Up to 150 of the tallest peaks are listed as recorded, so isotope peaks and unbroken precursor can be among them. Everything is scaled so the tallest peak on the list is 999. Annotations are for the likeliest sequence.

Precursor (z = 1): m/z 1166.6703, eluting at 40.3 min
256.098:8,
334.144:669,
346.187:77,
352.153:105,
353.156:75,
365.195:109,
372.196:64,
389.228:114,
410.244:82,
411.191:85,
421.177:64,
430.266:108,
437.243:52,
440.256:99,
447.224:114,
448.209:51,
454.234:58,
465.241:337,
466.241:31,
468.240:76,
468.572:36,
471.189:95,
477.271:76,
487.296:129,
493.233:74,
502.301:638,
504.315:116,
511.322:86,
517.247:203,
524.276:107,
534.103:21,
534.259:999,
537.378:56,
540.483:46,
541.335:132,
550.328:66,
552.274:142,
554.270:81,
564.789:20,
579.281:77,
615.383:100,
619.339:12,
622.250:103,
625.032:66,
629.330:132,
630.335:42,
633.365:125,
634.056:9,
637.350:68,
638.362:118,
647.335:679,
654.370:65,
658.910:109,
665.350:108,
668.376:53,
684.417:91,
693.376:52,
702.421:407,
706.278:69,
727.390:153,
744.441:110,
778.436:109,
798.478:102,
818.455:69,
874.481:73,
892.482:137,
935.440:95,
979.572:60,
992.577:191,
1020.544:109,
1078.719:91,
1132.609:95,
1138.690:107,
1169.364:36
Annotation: 352.15 -> b3 | 389.23 -> y3 | 437.24 -> a4 | 465.24 -> b4 | 466.24 -> b4 isotope | 477.27 -> int. YISI | 502.30 -> y4 | 524.28 -> a5 | 534.26 -> b5-H2O | 552.27 -> b5 | 615.38 -> y5 | 647.34 -> b6-H2O | 665.35 -> b6 | 684.42 -> y6-H2O | 702.42 -> y6 | 778.44 -> b7 | 798.48 -> y7-NH3 | 874.48 -> b8-H2O | 892.48 -> b8 | 1020.54 -> b9
Possible peptides:
#1 STYISILNQK: 0.90
Calculated monoisotopic mass: 1165.6343 Da
Error: +24.6 ppm
Explained intensity: 47%
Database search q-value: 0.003
Protein match: DmX-like protein 2 (DMXL2, Q8TDJ6)
Species: Homo sapiens

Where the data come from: Organism: Homo sapiens. Note that the peptides were measured with no protease digestion. Spectra from timsTOF SCP.